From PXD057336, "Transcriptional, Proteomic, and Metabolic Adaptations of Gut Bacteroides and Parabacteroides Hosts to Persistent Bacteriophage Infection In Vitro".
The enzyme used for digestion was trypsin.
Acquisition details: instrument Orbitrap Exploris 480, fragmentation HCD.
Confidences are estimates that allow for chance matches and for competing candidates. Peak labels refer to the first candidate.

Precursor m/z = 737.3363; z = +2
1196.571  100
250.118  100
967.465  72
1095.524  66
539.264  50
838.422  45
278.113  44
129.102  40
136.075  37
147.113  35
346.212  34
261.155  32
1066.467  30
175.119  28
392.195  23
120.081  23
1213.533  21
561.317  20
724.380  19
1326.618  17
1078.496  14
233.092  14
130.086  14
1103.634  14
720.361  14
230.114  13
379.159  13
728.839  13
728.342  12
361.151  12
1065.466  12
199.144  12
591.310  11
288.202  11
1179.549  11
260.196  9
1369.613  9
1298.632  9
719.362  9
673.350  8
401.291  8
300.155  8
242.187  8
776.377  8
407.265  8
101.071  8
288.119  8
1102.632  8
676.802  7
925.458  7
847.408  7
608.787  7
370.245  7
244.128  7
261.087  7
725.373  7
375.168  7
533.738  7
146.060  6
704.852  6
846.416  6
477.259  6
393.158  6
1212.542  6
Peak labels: 1196.57 is y9; 250.12 is a2; 967.47 is y7; 1095.52 is y8; 539.26 is y8-H2O++; 838.42 is y6; 278.11 is b2; 136.08 is imm(Y); 175.12 is y1; 561.32 is y4; 724.38 is y5; 1078.50 is y8-NH3; 230.11 is internal TQ; 379.16 is b3; 728.84 is precursor-H2O++ isotope; 728.34 is precursor-H2O++; 361.15 is b3-H2O; 288.20 is y2; 1179.55 is y9-NH3; 401.29 is y3; 101.07 is imm(Q); 261.09 is b2-NH3
Ranked matches:
* NYTQENYC[Carbamidomethyl]ILR | 45%
* NYTQENYC[Carbamidomethyl]LLR | 45%
Neutral mass: 1472.658 Da